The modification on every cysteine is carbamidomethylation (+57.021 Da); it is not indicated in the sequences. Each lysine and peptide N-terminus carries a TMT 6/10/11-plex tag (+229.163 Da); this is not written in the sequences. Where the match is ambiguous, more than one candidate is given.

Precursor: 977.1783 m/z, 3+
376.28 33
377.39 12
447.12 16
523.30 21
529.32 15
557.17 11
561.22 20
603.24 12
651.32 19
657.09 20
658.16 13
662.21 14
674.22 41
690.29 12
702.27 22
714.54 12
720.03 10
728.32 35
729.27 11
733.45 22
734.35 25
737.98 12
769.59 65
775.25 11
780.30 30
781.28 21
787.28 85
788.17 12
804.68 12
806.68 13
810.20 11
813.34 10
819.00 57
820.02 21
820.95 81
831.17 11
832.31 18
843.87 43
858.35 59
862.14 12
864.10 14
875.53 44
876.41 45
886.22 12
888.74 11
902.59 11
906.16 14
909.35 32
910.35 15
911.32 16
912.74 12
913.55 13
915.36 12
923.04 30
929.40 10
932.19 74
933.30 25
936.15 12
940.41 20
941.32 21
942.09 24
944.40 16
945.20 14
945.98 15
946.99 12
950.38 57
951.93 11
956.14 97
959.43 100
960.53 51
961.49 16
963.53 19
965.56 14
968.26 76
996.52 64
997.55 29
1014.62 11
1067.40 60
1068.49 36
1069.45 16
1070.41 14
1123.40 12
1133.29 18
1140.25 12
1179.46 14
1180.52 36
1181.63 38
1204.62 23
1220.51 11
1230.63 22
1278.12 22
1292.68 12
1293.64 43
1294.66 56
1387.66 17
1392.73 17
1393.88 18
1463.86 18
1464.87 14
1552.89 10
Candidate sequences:
1) DLAQAPDM(ox)QGGHAVLIASEEQFK [0.99]
Modified residues: oxidation on M8
Precursor mass error: +2.5 ppm
Bonds covered: 15 of 22
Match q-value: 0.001
Organism: Homo sapiens
Interpreted peaks: 376.28 (y1), 377.39 (y1 M+1), 523.30 (y2), 529.32 (b3), 651.32 (y3), 728.32 (b5), 729.27 (b5 M+1), 769.59 (b13++), 780.30 (y4), 819.00 (b14++), 858.35 (y14++), 875.53 (b15++), 909.35 (y5), 910.35 (y5 M+1), 923.04 (b16-H2O++), 932.19 (b16++), 940.41 (b7), 996.52 (y6), 997.55 (y6 M+1), 1067.40 (y7), 1068.49 (y7 M+1), 1140.25 (b20++), 1180.52 (y8), 1293.64 (y9), 1392.73 (y10), 1393.88 (y10 M+1), 1463.86 (y11), 1464.87 (y11 M+1)

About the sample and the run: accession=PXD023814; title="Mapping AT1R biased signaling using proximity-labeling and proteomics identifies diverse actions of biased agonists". Organism of origin: Homo sapiens. Experimental condition: material: cells (streptavidin-enriched proximity-labeled proteins); genotype: doxycycline-inducible AT1R-APEX overexpression; extract: biotin-streptavidin enrichment; method: TMT multiplexed labeling, Orbitrap. Proteolysis: trypsin. Fragmentation method: CID. Fragment m/z values are accurate only to about 0.5.